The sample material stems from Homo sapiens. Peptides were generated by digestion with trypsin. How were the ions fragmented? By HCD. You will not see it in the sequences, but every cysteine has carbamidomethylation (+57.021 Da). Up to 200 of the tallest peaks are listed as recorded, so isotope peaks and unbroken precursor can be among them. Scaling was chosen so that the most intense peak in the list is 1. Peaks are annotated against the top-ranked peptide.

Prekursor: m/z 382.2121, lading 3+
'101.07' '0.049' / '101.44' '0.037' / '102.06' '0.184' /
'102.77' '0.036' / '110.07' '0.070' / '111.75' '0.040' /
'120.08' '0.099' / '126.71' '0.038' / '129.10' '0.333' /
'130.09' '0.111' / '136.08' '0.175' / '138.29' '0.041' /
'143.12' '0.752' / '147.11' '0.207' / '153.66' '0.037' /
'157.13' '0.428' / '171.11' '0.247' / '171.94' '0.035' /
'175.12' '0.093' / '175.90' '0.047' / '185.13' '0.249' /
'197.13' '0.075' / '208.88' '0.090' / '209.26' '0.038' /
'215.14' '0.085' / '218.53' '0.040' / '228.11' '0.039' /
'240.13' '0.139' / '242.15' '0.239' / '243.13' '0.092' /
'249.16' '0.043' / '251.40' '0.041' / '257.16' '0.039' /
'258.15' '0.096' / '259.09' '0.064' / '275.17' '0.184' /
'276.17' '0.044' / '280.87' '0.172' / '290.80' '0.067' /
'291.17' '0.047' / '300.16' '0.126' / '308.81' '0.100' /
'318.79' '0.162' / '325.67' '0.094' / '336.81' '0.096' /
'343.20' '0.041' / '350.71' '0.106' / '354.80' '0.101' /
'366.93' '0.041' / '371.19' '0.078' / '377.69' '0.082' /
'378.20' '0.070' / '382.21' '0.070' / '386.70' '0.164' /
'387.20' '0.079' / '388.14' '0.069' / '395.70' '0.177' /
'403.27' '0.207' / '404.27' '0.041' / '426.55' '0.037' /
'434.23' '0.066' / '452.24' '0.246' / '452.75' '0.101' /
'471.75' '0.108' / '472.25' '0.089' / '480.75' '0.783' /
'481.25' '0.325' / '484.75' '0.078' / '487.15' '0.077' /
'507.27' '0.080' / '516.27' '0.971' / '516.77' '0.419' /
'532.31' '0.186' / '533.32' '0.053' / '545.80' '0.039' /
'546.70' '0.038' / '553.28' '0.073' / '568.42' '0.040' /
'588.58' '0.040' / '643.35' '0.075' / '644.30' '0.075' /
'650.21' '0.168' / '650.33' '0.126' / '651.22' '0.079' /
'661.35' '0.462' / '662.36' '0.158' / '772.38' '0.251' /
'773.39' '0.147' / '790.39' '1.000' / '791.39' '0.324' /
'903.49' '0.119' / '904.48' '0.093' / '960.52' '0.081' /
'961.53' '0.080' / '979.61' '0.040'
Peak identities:
mz,ion
147.11,y1 +K
275.17,y2 +Q
403.27,y3 +K
532.31,y4 +E
661.35,y5 +E
790.39,y6 +E
395.70,y6++
903.49,y7 +L
452.24,y7++
480.75,y8++ +G
516.27,y9++ +A
185.13,b2 +IA
242.15,b3 +G
129.10,y1-H2O
130.09,y1-NH3
257.16,y2-H2O
258.15,y2-NH3
643.35,y5-H2O
772.38,y6-H2O
386.70,y6-H2O++
471.75,y8-H2O++
507.27,y9-H2O++
157.13,a2
382.21,precursor+++
143.12,int. GL-CO
171.11,int. GL
215.14,int. LE-CO
243.13,int. LE
259.09,int. EE
300.16,int. GLE
371.19,int. AGLE
388.14,int. EEE
101.07,imm. Q
102.06,imm. E
387.20,y6-H2O++ 13C
404.27,y3 13C
452.75,y7++ 13C
481.25,y8++ 13C
516.77,y9++ 13C
533.32,y4 13C
662.36,y5 13C
791.39,y6 13C
904.48,y7 13C
Interpretation: IAGLEEEKQK, 99%
Mods: none
Theoretical neutral mass: 1143.6136 Da
Error: +0.8 ppm
Intensity explained: 72%
Bonds covered: 9 of 9
From protein: Golgin subfamily B member 1 (GOLGB1, Q14789)
Location: 1849-1858
Neutral mass: 1143.614 Da